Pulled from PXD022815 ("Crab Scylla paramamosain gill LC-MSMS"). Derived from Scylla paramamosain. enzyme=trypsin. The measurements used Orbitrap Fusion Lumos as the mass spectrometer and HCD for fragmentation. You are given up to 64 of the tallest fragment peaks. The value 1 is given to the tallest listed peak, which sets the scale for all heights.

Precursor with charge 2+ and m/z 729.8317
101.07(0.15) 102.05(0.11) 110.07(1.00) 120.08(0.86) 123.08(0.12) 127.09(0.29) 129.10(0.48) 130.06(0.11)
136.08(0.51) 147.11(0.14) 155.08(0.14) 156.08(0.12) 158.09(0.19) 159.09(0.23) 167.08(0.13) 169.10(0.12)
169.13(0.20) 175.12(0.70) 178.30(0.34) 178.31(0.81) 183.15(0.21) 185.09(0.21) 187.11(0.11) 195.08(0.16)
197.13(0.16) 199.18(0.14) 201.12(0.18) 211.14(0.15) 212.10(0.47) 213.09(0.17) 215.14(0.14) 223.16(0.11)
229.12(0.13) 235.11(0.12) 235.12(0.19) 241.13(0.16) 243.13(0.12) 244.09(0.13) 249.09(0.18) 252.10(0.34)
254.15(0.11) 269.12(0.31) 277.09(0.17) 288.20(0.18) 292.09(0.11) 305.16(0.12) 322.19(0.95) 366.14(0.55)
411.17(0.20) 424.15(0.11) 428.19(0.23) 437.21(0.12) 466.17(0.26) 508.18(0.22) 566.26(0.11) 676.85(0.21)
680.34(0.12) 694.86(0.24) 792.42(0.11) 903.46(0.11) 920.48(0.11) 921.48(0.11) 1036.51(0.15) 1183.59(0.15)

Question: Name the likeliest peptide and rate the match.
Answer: M(+15.99)EFDQLIEDFR, 99%

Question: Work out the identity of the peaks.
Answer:
immonium Q: 101.07
immonium E: 102.05
immonium F: 120.08
y1-NH3: 158.09
y1: 175.12
b2-CH4SO: 213.09
a2: 249.09
b2: 277.09
y2-NH3: 305.16
y2: 322.19
b3: 424.15
y3: 437.21
y4: 566.26
y6: 792.42
y7-NH3: 903.46
y7: 920.48
y7 M+1: 921.48

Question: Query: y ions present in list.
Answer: y1, y2, y3, y4, y6 and y7.

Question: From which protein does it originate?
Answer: Na+/K+/2Cl-cotransporter (O3P69_009012, A0AAW0TSZ5), residues 953 to 963 (other genes whose proteins hold it: 1).

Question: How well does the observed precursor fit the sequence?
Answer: Calc. m/z 729.8321, error -0.6 ppm.